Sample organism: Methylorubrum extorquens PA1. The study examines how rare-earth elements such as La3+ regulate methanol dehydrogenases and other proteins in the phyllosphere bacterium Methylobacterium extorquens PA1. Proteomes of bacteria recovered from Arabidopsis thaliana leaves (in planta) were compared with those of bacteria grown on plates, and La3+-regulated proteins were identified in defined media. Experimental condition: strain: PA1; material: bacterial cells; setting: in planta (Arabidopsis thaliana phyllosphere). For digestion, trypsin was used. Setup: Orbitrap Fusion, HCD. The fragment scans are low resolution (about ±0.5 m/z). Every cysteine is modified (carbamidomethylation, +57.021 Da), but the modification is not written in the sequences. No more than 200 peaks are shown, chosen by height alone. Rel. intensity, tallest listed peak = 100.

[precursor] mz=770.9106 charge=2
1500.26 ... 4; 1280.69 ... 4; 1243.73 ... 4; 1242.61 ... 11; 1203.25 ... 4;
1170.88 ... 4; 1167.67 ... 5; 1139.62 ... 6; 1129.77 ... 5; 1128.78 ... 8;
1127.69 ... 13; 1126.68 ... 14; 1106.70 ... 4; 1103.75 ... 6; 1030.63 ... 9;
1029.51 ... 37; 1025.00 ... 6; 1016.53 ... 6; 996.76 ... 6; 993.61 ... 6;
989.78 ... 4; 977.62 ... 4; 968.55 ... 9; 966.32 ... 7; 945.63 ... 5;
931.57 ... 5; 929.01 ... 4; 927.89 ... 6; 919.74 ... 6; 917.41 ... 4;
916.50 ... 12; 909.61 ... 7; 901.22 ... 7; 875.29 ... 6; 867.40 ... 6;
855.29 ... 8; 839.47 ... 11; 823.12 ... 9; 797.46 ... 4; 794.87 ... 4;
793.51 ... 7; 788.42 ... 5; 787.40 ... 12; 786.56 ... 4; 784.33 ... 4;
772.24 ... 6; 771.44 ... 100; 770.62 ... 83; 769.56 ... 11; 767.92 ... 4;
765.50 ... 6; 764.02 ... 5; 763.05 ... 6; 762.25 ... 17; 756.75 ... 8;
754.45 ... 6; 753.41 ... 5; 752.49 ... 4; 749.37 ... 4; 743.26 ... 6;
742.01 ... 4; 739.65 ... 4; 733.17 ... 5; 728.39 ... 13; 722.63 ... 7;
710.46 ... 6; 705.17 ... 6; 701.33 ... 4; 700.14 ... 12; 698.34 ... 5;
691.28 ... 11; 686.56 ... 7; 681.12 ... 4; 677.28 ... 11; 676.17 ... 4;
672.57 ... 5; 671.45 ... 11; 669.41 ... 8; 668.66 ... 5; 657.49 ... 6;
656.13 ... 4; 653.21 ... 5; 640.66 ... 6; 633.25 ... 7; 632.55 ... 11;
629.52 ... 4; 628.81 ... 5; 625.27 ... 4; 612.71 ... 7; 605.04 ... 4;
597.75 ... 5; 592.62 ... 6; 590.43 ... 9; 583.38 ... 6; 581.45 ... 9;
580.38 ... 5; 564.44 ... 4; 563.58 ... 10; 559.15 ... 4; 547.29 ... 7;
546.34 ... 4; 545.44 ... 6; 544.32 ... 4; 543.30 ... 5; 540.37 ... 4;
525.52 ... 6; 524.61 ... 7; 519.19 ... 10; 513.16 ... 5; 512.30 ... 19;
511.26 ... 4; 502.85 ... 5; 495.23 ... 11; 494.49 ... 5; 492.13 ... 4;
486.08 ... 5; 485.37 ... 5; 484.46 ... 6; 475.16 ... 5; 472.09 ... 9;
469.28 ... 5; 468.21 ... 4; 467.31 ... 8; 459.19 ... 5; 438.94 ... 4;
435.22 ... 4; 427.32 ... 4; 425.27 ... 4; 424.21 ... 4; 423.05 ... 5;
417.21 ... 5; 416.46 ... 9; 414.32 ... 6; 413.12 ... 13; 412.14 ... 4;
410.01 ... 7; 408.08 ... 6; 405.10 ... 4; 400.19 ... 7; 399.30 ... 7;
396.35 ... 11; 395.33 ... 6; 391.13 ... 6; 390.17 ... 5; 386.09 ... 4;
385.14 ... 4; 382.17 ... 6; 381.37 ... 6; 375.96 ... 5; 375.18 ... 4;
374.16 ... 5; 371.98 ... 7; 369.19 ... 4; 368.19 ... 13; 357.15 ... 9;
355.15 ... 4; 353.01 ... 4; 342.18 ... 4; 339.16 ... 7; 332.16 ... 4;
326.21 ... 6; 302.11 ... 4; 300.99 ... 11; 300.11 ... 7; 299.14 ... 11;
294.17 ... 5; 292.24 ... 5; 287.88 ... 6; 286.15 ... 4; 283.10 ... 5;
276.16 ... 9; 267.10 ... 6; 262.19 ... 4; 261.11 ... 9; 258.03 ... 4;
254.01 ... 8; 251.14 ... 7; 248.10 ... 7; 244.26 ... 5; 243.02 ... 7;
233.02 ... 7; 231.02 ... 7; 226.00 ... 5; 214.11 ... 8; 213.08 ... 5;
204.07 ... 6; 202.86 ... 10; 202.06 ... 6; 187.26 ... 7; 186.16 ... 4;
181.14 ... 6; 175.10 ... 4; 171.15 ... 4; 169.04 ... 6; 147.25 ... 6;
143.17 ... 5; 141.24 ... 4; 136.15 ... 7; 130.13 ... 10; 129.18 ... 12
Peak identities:
261.11,y(2)
374.16,y(3)
511.26,y(4)
787.40,y(6)
916.50,y(7)
1029.51,y(8)
1242.61,y(10)
171.15,b(2)
299.14,b(3)
413.12,b(4)
512.30,b(5)
625.27,b(6)
754.45,b(7)
1280.69,b(11)
129.18,y(1)-H2O
357.15,y(3)-NH3
495.23,b(5)-NH3
143.17,a(2)
762.25,parent-H2O(2+)
513.16,b(5) iso1
788.42,y(6) iso1
917.41,y(7) iso1
1030.63,y(8) iso1
1243.73,y(10) iso1
Top candidate: LGQNVIEFEHLNK
Reliability: almost certain, 99%
PTMs: none | Formula: C69H109N19O21 | Theoretical neutral mass: 1539.8045 Da | Precursor error: +1.4 ppm | Matched intensity: 16% | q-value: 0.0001 | Protein: Energy-dependent translational throttle protein EttA (ettA, A0A1S1P0Y7) | Residues: 314-326 | Neutral mass: 1539.807 Da | Order not fixed by the main ion series: L1-G2, F8-E9, N12-K13